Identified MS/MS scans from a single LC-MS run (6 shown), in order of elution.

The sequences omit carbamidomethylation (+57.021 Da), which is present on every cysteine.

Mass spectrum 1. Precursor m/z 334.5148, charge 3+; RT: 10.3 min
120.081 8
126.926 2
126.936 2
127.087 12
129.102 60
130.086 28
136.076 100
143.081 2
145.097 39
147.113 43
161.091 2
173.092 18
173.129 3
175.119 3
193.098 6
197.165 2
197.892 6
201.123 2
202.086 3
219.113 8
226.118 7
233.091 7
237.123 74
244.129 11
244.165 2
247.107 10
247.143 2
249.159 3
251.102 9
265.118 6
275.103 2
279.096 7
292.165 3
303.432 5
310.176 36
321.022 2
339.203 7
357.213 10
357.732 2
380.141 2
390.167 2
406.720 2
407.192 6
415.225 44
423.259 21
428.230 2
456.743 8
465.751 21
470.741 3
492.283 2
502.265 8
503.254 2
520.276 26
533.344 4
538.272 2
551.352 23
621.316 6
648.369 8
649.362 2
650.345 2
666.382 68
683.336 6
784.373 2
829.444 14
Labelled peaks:
147.11  y1 +K
310.18  y2 +Y
423.26  y3 +L
551.35  y4 +K
666.38  y5 +D
829.44  y6 +Y
415.23  y6 2+
465.75  y7 2+ +T
173.09  b2 +AT
129.10  y1-H2O
130.09  y1-NH3
292.17  y2-H2O
533.34  y4-H2O
648.37  y5-H2O
456.74  y7-H2O 2+
145.10  a2
237.12  internal-TY-CO
244.13  internal-DK
247.11  internal-TY-H2O
251.10  internal-YD-CO
265.12  internal-TY
279.10  internal-YD
357.21  internal-DKL
407.19  internal-YDK
520.28  internal-YDKL
136.08  imm Y
Ranked matches:
  ATYDKLYK 99%

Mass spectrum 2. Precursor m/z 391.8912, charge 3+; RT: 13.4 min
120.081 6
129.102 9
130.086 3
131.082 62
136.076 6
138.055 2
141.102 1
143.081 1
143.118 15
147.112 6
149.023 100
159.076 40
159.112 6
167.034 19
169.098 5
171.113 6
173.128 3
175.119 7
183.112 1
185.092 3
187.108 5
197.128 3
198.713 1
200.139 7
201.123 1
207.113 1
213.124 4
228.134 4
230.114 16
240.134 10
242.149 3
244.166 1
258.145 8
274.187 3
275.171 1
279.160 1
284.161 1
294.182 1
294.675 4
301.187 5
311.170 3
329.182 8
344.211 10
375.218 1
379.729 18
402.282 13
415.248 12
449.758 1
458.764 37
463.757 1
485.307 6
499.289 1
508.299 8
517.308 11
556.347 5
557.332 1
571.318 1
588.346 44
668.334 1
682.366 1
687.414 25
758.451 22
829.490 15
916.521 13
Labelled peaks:
175.12  y1 +R
274.19  y2 +V
402.28  y3 +K
517.31  y4 +D
588.35  y5 +A
294.68  y5 2+
687.41  y6 +V
344.21  y6 2+
758.45  y7 +A
379.73  y7 2+
829.49  y8 +A
415.25  y8 2+
916.52  y9 +S
458.76  y9 2+
508.30  y10 2+ +V
159.08  b2 +SA
258.15  b3 +V
571.32  y5-NH3
449.76  y9-H2O 2+
240.13  b3-H2O
131.08  a2
143.08  internal-AA
143.12  internal-AV-CO
159.11  internal-VS-CO
169.10  internal-VS-H2O
171.11  internal-AV
187.11  internal-VS
230.11  internal-SAA
242.15  internal-AAV
329.18  internal-AVSA
Ranked matches:
  SAVSAAVADKVR 99%

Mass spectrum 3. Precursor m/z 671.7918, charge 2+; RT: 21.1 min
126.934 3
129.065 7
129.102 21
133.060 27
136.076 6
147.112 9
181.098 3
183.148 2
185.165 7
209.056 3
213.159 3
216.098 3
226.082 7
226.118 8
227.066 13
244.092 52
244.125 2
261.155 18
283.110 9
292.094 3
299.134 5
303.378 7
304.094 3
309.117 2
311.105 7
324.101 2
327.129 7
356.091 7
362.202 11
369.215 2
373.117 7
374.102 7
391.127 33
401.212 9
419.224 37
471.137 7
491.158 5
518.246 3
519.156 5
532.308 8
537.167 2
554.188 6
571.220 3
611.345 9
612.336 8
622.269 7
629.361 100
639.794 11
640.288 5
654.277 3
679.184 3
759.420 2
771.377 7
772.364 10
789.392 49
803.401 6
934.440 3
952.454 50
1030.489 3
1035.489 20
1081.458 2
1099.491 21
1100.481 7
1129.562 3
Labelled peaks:
147.11  y1 +K
261.16  y2 +N
362.20  y3 +T
419.22  y4 +G
532.31  y5 +L
629.36  y6 +P
789.39  y7 +C
952.45  y8 +Y
1099.49  y9 +M[Oxidation]
244.09  b2 +DQ
391.13  b3 +M[Oxidation]
554.19  b4 +Y
129.10  y1-H2O
401.21  y4-H2O
611.35  y6-H2O
612.34  y6-NH3
771.38  y7-H2O
772.36  y7-NH3
934.44  y8-H2O
1035.49  y9-CH4SO
226.08  b2-H2O
227.07  b2-NH3
327.13  b3-CH4SO
373.12  b3-H2O
374.10  b3-NH3
537.17  b4-NH3
216.10  a2
639.79  prec-CH4SO 2+
283.11  internal-M[Oxidation]Y-CO
311.11  internal-M[Oxidation]Y
324.10  internal-YC
369.22  internal-PLGT
471.14  internal-M[Oxidation]YC
136.08  imm Y
Ranked matches:
  DQM[Oxidation]YCPLGTNK 99%

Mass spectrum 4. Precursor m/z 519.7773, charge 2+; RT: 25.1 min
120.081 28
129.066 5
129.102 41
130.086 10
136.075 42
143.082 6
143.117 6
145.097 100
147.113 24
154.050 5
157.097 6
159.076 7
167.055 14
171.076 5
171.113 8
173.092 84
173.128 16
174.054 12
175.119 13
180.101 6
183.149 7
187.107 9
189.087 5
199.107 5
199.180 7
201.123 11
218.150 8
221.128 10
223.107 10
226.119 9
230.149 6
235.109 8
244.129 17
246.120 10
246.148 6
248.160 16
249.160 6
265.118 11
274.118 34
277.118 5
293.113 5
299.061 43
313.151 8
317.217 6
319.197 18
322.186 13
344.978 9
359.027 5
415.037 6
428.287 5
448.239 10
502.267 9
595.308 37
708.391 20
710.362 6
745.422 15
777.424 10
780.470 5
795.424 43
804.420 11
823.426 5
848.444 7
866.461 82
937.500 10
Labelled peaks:
147.11  y1 +K
218.15  y2 +A
319.20  y3 +T
448.24  y4 +E
595.31  y5 +F
708.39  y6 +I
795.42  y7 +S
866.46  y8 +A
937.50  y9 +A
173.09  b2 +TA
244.13  b3 +A
129.10  y1-H2O
130.09  y1-NH3
201.12  y2-NH3
848.44  y8-H2O
226.12  b3-H2O
313.15  b4-H2O
145.10  a2
143.08  internal-AA
159.08  internal-AS
277.12  internal-FE
120.08  imm F
Ranked matches:
  TAASIFETAK 99%

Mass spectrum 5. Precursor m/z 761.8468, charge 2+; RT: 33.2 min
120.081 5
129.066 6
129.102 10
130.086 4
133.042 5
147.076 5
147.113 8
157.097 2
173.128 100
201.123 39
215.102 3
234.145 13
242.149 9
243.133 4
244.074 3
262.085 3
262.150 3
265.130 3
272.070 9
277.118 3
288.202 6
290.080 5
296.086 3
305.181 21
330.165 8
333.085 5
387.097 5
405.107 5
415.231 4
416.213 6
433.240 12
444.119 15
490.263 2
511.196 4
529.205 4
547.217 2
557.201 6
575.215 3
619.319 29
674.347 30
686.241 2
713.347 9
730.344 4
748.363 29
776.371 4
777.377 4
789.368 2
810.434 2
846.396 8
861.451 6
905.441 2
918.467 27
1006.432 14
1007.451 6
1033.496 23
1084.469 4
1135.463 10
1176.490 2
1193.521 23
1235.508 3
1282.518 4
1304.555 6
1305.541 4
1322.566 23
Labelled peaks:
147.11  y1 +K
234.15  y2 +S
305.18  y3 +A
433.24  y4 +Q
619.32  y5 +W
748.36  y6 +E
861.45  y7 +L
918.47  y8 +G
1033.50  y9 +D
1193.52  y10 +C
1322.57  y11 +E
201.12  b2 +SI
330.17  b3 +E
129.10  y1-H2O
130.09  y1-NH3
415.23  y4-H2O
416.21  y4-NH3
730.34  y6-H2O
1176.49  y10-NH3
1304.56  y11-H2O
1305.54  y11-NH3
173.13  a2
243.13  internal-IE
262.09  internal-EC-CO
272.07  internal-EC-H2O
290.08  internal-EC
333.09  internal-CDG
387.10  internal-ECD-H2O
405.11  internal-ECD
133.04  imm C(cam)
Ranked matches:
  SIECDGLEWQASK 99%

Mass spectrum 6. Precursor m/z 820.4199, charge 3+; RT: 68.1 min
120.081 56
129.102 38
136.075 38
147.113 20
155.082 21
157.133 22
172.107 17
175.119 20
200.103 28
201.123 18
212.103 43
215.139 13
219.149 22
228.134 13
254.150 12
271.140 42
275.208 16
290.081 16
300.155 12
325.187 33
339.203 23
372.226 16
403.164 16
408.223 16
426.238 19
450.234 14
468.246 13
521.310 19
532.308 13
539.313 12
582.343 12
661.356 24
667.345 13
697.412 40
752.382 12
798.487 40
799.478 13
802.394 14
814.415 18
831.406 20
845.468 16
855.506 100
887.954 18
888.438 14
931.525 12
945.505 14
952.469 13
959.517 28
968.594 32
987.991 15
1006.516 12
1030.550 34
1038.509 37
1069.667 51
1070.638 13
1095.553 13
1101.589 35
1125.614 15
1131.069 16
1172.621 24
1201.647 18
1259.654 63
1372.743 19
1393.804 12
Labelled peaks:
147.11  y1 +K
275.21  y2 +K
532.31  y5 +AAD
661.36  y6 +E
845.47  y8 +AI
959.52  y9 +N
1030.55  y10 +A
1101.59  y11 +A
1172.62  y12 +A
1259.65  y13 +S
1372.74  y14 +I
831.41  y16 2+ +CE
887.95  y17 2+ +I
952.47  y18 2+ +E
987.99  y19 2+ +A
1038.51  y20 2+ +T
200.10  b2 +QA
271.14  b3 +A
129.10  y1-H2O
372.23  y3-H2O
468.25  b5-NH3
667.35  b7-H2O
172.11  a2
814.42  prec-H2O 3+
403.16  internal-EIC
Ranked matches:
  QAAITAEICEISAAANAIEAADKK 99%

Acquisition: For digestion, trypsin was used. Fragmentation method: HCD.